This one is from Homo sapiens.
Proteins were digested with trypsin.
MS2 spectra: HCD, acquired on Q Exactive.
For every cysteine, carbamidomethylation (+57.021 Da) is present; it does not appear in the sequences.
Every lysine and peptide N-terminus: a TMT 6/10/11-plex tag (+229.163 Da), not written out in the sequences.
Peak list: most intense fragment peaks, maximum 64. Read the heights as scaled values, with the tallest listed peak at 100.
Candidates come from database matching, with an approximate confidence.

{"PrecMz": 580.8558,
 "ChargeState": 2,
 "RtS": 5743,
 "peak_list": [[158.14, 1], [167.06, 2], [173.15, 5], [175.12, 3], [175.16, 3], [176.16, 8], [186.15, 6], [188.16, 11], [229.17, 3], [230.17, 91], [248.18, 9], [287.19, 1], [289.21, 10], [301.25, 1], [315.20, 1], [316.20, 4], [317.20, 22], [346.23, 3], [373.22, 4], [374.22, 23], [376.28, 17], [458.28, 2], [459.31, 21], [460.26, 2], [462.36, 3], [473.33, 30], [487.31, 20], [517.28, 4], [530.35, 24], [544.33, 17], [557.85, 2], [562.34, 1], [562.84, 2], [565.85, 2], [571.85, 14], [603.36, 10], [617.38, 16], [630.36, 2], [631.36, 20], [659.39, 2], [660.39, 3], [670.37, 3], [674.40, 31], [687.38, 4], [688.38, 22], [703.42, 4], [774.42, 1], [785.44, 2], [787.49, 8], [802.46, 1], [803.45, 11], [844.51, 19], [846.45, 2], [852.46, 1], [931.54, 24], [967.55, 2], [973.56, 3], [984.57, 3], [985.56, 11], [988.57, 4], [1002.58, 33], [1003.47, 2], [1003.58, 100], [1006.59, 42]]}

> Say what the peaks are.
y1+ +K (376.28), y2+ +P (473.33), y3+ +G (530.35), y4+ +S (617.38), y5+ +G (674.40), y6+ +L (787.49), y7+ +G (844.51), b1+ +S (317.20), b2+ +G (374.22), b3+ +L (487.31), b4+ +G (544.33), b5+ +S (631.36), b6+ +G (688.38), b7+ +P (785.44), b6-H2O+ (670.37), a1+ (289.21), a2+ (346.23), a3+ (459.31), a5+ (603.36), a6+ (660.39), precursor-H2O++ (571.85), intact tag (230.17)

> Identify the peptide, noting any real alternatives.
SGLGSGPK 99%

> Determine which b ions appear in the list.
b1, b2, b3, b4, b5, b6 and b7.

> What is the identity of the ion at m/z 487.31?
m/z 487.31 is due to b3+, that is, the first 3 residues (SGL), charge 1+.